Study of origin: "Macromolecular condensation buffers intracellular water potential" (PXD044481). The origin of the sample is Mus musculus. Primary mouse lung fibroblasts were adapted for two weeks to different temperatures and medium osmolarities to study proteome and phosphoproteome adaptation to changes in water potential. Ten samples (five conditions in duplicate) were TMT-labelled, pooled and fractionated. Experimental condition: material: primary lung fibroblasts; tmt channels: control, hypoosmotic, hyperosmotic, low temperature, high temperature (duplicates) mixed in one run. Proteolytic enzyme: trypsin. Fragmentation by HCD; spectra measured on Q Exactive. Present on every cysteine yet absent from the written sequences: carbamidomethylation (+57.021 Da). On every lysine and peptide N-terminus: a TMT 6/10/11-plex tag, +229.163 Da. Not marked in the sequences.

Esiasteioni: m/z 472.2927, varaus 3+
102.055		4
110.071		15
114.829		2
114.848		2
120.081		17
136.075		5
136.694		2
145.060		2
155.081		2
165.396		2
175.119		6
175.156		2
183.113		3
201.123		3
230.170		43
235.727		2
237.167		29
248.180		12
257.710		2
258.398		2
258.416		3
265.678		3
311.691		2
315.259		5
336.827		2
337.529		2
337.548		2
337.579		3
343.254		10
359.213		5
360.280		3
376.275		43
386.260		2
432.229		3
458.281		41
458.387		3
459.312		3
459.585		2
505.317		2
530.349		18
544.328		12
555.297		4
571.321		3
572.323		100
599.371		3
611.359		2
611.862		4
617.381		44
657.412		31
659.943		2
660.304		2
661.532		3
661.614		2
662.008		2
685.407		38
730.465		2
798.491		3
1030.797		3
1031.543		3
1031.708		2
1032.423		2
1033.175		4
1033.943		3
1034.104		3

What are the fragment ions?
- y1, 376.275
- y2^2, 237.167
- y3, 530.349
- y3^2, 265.678
- y4, 617.381
- y5, 730.465
- b1, 343.254
- b2, 458.281
- b3, 572.323
- b4, 685.407
- b5, 798.491
- y4-18, 599.371
- b3-17, 555.297
- a1, 315.259
- a3, 544.328
- a4, 657.412
- int. SG, 145.060
- int. GP, 155.081
- int. LS-18, 183.113
- int. LS, 201.123
- tag ion, 230.170

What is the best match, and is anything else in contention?
LDNILSGPK (prob. 99%)

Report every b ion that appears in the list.
b1, b2, b3, b4 and b5.

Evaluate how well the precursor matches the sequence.
The mass error is -2.4 ppm, as the calculated m/z is 472.2938.

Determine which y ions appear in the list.
y1, y2, y3, y4 and y5.

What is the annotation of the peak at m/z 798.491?
m/z 798.491 is identified as b5, representing the first 5 residues (LDNIL), charge 1+.